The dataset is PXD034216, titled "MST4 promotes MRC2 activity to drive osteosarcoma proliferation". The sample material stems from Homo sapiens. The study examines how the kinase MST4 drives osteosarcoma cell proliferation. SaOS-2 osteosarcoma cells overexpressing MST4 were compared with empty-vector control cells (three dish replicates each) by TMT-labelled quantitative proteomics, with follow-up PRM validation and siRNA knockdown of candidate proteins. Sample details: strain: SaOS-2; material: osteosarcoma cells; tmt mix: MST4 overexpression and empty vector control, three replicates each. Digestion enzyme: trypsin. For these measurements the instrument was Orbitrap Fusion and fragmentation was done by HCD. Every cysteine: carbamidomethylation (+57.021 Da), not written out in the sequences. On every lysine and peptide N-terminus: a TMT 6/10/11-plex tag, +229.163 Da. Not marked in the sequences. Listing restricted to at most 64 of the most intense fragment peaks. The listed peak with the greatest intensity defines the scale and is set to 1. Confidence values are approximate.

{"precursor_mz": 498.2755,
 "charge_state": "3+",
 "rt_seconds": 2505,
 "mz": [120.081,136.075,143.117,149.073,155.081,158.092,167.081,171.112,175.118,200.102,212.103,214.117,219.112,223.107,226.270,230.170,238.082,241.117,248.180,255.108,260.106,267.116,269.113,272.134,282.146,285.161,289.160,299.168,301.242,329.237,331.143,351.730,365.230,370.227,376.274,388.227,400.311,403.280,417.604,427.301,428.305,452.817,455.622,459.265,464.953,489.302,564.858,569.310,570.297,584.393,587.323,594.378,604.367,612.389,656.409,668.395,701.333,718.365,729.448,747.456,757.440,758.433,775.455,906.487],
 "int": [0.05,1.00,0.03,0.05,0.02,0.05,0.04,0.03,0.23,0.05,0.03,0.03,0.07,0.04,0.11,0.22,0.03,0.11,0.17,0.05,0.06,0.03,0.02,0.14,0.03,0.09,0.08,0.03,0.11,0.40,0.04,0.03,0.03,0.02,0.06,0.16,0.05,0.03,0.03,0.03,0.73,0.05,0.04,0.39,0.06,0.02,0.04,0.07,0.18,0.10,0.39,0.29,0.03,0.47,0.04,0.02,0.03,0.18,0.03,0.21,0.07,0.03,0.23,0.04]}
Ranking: {"VVPSYMQAVNR": 0.99}
Modified residues: only the fixed ones
Formula: C63[13C]4H110N17[15N]O18S
Calculated mass: 1491.8071 Da
Intensity explained: 79%
Backbone bonds with an ion: 9 of 10
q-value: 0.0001
Species: Homo sapiens
Assigned peaks: 136.075 -> immonium Y; 143.117 -> AV-CO internal; 158.092 -> y1-NH3; 171.112 -> AV internal; 175.118 -> y1; 200.102 -> QA internal; 214.117 -> VN internal; 230.170 -> whole tag; 260.106 -> MQ internal; 272.134 -> y2-NH3; 289.160 -> y2; 299.168 -> QAV internal; 301.242 -> a1; 329.237 -> b1; 331.143 -> MQA internal; 388.227 -> y3; 400.311 -> a2; 428.305 -> b2; 459.265 -> y4; 570.297 -> y5-NH3; 584.393 -> a4; 587.323 -> y5; 594.378 -> b4-H2O; 612.389 -> b4; 701.333 -> y6-NH3; 718.365 -> y6; 747.456 -> a5; 757.440 -> b5-H2O; 775.455 -> b5; 906.487 -> b6